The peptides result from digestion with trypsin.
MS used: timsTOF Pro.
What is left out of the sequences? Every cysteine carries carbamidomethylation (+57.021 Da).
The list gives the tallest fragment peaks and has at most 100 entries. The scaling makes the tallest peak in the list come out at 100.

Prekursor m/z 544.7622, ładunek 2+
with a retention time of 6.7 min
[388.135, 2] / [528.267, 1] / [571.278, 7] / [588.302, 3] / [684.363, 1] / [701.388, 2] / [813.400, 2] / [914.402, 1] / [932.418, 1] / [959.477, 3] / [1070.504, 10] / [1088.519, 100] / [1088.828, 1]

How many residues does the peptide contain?
Residues: 8.

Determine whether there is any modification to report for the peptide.
None to report.

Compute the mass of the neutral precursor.
The m/z less the proton mass (1.00728), all multiplied by 2, is 1087.510 Da.

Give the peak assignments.
mz,ion
388.135,b3
571.278,y4-NH3
588.302,y4
684.363,y5-NH3
701.388,y5
813.400,y6-NH3
914.402,b7
959.477,y7
1088.519,precursor

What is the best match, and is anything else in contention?
EEEIPCRR (0.99)

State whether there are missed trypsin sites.
1 altogether: after R7.

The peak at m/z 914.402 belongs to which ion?
Peak m/z 914.402 -> b7: the first 7 residues (EEEIPCR), charge 1+.